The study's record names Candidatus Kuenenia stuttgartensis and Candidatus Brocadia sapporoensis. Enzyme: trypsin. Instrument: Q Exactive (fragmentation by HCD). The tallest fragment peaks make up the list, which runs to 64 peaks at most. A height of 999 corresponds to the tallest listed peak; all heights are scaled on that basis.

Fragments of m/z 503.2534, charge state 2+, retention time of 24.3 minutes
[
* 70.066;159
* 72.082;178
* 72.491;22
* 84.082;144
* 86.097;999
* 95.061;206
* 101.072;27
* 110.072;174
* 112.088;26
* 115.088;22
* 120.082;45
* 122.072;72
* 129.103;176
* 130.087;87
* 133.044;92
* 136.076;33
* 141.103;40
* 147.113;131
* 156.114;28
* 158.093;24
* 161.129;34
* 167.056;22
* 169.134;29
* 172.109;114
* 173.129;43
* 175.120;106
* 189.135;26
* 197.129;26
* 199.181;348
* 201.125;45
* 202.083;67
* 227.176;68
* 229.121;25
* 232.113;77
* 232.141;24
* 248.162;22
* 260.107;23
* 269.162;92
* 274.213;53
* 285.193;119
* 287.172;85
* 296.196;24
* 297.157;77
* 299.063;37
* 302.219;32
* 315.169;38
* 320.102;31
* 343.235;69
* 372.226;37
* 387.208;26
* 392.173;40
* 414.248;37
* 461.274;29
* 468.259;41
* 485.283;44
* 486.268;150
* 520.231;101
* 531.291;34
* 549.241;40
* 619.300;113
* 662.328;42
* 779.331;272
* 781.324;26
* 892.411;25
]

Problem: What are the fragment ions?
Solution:
175.12: y1
232.14: y2
392.17: y3
520.23: y4
619.30: y5
779.33: y6
892.41: y7
227.18: b2
387.21: b3
158.09: y1-17
199.18: a2
232.11: internal C[+57.0215]V-28
260.11: internal C[+57.0215]V
72.08: immonium V
86.10: immonium L/I
101.07: immonium Q
112.09: immonium R-17
133.04: immonium C(cam)

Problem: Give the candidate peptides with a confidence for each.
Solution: IIC[+57.0215]VQC[+57.0215]GR
How sure: almost certain

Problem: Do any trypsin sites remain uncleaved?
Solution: No, none.